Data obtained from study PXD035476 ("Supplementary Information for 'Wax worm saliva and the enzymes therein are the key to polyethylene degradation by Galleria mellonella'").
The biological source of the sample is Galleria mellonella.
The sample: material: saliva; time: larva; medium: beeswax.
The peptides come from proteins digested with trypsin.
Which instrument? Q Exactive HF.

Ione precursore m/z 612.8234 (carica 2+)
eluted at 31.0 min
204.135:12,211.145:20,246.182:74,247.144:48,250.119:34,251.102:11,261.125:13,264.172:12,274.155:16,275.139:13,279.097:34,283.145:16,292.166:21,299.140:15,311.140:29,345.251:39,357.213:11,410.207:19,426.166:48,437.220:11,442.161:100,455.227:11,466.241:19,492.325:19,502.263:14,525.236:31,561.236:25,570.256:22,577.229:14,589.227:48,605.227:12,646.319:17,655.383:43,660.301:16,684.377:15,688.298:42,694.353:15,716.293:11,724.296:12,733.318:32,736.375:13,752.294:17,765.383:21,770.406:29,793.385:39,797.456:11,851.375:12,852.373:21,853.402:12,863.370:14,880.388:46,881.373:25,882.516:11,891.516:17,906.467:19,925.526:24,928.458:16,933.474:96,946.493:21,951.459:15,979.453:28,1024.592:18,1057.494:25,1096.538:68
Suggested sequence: KYYDYFVVK
Match confidence: 99%
Other candidates: none close
Elemental formula: C62H85N11O15
Calculated monoisotopic mass: 1223.6227 Da
Measured neutral mass: 1223.632 Da
Order taken from the database: V8-K9
Labelled peaks: 246.182 is y2, 264.172 is a2, 274.155 is b2-18, 275.139 is b2-17, 292.166 is b2, 345.251 is y3, 410.207 is YFV internal, 426.166 is DYF internal, 437.220 is b3-18, 442.161 is YYD internal, 455.227 is b3, 525.236 is DYFV internal, 570.256 is b4, 589.227 is YDYF internal, 605.227 is YYDY internal, 655.383 is y5, 716.293 is b5-17, 733.318 is b5, 770.406 is y6, 863.370 is b6-17, 880.388 is b6, 933.474 is y7, 951.459 is a7, 979.453 is b7, 1096.538 is y8